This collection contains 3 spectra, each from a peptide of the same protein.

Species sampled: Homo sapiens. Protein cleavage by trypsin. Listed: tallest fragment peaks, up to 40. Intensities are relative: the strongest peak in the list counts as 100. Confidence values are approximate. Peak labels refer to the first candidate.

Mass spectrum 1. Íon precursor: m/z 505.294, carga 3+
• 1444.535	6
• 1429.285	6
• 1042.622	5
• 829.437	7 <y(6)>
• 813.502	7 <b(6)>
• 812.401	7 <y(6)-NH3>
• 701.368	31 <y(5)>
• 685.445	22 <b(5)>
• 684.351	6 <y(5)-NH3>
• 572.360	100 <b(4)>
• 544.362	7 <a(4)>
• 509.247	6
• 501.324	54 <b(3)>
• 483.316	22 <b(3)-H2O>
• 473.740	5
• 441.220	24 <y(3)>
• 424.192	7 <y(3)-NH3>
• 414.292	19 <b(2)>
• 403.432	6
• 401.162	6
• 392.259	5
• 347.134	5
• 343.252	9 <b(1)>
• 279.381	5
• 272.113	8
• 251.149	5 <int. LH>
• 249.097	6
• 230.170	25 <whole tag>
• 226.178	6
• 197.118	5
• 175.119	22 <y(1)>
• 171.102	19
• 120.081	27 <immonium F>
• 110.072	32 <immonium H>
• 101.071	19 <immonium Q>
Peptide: (+229.16)-LASALQFLHER
Confidence: high, 99%

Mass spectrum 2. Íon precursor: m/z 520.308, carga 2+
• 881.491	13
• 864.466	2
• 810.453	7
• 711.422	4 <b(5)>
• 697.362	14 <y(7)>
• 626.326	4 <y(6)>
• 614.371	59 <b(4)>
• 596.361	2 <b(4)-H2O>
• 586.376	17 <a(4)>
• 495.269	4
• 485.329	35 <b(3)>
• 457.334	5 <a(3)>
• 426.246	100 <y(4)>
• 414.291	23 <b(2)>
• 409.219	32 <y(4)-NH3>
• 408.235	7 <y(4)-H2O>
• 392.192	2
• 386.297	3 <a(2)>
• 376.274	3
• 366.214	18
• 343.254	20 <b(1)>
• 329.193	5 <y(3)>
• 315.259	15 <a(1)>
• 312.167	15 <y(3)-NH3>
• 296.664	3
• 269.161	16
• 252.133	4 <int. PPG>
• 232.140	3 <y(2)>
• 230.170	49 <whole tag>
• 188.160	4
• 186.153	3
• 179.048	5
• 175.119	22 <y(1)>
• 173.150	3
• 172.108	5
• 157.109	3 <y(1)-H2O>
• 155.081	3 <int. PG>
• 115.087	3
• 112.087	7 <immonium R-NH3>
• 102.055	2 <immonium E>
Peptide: (+229.16)-LAAEPPGR
Confidence: high, 99%

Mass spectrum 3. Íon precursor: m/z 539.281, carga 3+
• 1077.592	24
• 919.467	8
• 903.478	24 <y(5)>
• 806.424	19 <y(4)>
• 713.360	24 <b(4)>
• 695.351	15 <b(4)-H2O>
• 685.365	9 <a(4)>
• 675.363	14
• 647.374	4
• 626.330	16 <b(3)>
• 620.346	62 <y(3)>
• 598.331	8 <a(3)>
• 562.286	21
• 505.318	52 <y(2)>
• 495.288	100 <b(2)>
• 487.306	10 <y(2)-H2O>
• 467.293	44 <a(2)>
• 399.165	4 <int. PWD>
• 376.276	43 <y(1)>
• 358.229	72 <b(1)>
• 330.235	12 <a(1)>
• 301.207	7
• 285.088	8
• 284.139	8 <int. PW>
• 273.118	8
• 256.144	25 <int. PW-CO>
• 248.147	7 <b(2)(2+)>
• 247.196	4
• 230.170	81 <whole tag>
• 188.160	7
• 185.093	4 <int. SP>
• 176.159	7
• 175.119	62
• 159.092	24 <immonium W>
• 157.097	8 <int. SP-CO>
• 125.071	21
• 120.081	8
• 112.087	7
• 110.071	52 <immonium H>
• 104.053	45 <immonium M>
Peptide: (+229.16)-QHMSPWDEK(+229.16)
Confidence: high, 99%

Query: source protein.
Serine/threonine-protein kinase ULK3 (ULK3, Q6PHR2).

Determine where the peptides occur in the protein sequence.
LASALQFLHER (121-131), QHMSPWDEK (162-170), LAAEPPGR (414-421).

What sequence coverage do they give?
covered=28; length=472 residues; coverage=6%